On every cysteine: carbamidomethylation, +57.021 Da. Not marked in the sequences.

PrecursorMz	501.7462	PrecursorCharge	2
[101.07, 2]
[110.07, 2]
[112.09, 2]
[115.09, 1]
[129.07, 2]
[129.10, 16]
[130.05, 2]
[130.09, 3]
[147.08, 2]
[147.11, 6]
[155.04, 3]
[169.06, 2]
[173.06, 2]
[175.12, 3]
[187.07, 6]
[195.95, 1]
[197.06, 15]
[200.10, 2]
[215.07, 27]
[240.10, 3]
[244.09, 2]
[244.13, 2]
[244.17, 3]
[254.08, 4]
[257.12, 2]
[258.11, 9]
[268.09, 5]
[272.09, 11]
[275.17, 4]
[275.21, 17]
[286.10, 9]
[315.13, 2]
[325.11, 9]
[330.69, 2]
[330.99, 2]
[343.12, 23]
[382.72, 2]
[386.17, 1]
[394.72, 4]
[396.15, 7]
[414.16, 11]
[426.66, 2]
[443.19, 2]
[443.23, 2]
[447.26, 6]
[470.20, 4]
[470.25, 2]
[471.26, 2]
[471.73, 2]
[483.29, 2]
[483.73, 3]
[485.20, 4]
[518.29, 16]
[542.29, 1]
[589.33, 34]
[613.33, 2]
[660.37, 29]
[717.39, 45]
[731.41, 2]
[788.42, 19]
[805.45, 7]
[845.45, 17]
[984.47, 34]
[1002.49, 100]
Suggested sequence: [Acetyl]-DGAGAAAGDKK (confidence 80%)
Ion assignments:
147.11 → y1
275.21 → y2
447.26 → y4
518.29 → y5
589.33 → y6
660.37 → y7
330.69 → y7^2
717.39 → y8
788.42 → y9
394.72 → y9^2
845.45 → y10
215.07 → b2
286.10 → b3
343.12 → b4
414.16 → b5
485.20 → b6
129.10 → y1-H2O
130.09 → y1-NH3
197.06 → b2-H2O
268.09 → b3-H2O
325.11 → b4-H2O
396.15 → b5-H2O
130.05 → a1
187.07 → a2
258.11 → a3
315.13 → a4
386.17 → a5
1002.49 → prec
101.07 → int(GA-CO)
129.07 → int(GA)
173.06 → int(GD)
200.10 → int(AGA)
244.09 → int(AGD)
244.13 → int(DK)
257.12 → int(GAGA)

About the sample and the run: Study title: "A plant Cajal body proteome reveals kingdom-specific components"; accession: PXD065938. Organism: Nicotiana benthamiana. Sample details: material: leaf nuclear fractions and isolated Cajal bodies; extract: fluorescence-activated sorted nuclei and particles, crosslink reversed; method: label-free, Orbitrap Exploris 480, top20 HCD; pooled peak list. Protease used: trypsin. Fragments with a clear isotope pattern were recalculated as singly charged ions.